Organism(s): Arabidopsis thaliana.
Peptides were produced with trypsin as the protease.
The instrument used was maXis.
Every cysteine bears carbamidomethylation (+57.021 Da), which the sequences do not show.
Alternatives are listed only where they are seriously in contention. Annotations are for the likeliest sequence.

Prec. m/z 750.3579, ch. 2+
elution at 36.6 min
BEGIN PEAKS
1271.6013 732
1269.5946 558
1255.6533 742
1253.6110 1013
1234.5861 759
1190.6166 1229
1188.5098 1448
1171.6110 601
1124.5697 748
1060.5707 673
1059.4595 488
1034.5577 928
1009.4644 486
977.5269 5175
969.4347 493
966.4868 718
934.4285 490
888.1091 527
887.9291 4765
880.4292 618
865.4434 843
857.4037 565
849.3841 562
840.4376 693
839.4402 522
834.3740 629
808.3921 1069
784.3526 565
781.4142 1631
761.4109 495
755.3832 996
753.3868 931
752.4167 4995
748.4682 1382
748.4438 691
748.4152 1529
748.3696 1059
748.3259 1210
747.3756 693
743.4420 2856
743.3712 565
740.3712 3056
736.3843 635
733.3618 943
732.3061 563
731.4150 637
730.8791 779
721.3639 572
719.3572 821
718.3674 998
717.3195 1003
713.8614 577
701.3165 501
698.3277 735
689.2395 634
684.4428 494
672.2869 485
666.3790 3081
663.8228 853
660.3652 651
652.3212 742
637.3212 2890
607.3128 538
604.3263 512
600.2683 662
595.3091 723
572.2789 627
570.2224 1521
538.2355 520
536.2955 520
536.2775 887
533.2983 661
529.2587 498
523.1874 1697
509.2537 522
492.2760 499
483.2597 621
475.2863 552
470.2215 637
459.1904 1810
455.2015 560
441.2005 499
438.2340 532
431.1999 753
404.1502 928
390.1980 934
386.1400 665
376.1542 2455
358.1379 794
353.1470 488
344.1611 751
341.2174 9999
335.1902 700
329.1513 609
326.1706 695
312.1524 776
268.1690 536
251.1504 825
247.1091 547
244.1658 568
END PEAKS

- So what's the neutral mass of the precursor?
  The value is 1498.701 Da, the product of (m/z − 1.00728) and 2.

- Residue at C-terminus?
  K, lysine.

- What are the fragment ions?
  y2 +PK (244.1658) | y3 +P (341.2174) | y6 +PLD (666.3790) | y7 +D (781.4142) | y9 +PV (977.5269) | y10 +M[+15.9949] (1124.5697) | y11 +E (1253.6110) | b2 +M[+15.9949]V (247.1091) | b3 +E (376.1542) | b4 +M[+15.9949] (523.1874) | y4-H2O (438.2340) | y10-CH4SO (1060.5707) | b3-CH4SO (312.1524) | b3-H2O (358.1379) | b4-CH4SO (459.1904) | internal DPL (326.1706) | internal M[+15.9949]PV (344.1611) | internal DPLD (441.2005) | internal PVDPLD (637.3212)

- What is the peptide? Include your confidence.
  #1 M[+15.9949]VEM[+15.9949]PVDPLDPPK 0.99

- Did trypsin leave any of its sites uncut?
  Zero missed sites.